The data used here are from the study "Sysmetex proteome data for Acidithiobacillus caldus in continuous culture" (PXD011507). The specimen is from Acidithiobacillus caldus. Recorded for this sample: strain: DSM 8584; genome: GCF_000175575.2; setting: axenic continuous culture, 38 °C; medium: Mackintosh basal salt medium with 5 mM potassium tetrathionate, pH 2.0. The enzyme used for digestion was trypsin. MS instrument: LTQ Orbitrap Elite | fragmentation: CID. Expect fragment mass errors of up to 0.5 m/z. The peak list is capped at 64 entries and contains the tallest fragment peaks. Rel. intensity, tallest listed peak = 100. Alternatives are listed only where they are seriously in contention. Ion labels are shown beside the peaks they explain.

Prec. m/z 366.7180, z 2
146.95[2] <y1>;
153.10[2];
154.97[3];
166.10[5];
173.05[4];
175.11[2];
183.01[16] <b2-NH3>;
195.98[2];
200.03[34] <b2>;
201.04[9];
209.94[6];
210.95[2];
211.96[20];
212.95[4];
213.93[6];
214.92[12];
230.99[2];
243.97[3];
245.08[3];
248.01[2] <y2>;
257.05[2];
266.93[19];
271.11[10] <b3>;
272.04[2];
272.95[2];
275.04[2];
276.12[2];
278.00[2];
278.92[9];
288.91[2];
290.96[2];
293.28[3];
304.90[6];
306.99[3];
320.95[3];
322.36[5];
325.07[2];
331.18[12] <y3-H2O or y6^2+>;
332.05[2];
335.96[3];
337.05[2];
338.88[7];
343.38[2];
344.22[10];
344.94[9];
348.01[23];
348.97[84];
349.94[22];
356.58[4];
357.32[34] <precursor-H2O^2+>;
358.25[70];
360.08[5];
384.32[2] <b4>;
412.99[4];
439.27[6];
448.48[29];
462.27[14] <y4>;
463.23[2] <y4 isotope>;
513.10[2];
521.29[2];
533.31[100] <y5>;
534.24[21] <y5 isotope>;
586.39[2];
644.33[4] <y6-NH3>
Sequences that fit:
1) AQAITTK (high, 99%)
Monoisotopic mass: 731.4178 Da
Precursor mass error: +5.0 ppm
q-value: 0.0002
Source protein: Reactive intermediate/imine deaminase (BAE27_05825, A0A1E7YNQ2)
Protein positions: 3-9
Observed mass: 731.421 Da
Order not fixed by the main ion series: A1-Q2